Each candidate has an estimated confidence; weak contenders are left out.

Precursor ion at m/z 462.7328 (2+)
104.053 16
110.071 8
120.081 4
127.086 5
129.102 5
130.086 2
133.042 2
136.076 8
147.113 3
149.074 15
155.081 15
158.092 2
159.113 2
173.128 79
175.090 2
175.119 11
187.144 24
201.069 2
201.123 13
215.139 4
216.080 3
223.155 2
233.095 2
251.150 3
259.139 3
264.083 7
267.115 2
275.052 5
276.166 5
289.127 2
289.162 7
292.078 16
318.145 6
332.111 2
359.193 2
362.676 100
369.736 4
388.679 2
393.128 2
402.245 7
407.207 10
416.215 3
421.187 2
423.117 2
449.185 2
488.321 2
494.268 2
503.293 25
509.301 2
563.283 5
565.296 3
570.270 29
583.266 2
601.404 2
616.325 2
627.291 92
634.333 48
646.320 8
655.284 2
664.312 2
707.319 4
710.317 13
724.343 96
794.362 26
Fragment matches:
- 175.119: y1
- 276.166: y2
- 407.207: y3
- 570.270: y4
- 627.291: y5
- 724.343: y6
- 362.676: y6^2
- 201.123: b2
- 158.092: y1-NH3
- 259.139: y2-NH3
- 707.319: y6-NH3
- 173.128: a2
- 127.086: int(PG-CO)
- 155.081: int(PG)
- 233.095: int(MT)
- 318.145: int(PGY)
- 449.185: int(PGYM)
- 104.053: immonium M
- 136.076: immonium Y
Top hit: SLPGYMTR
Confidence: 99%
Modifications: none; Molecular formula: C40H65N11O12S; Calculated mass: 923.4535 Da; Mass error: -2.6 ppm; Intensity explained: 63%; Bond coverage: 6 of 7; Measured neutral mass: 923.451 Da; Order not shown by the fragments: S1-L2

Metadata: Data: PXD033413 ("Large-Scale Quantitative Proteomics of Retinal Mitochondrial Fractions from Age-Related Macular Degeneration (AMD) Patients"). Sample: Homo sapiens. The sample: material: retinal pigment epithelium, organelle-enriched fraction; clinical group: early AMD (Minnesota Grading System stage 2). Digested with trypsin. The instrument used was Orbitrap Fusion Lumos.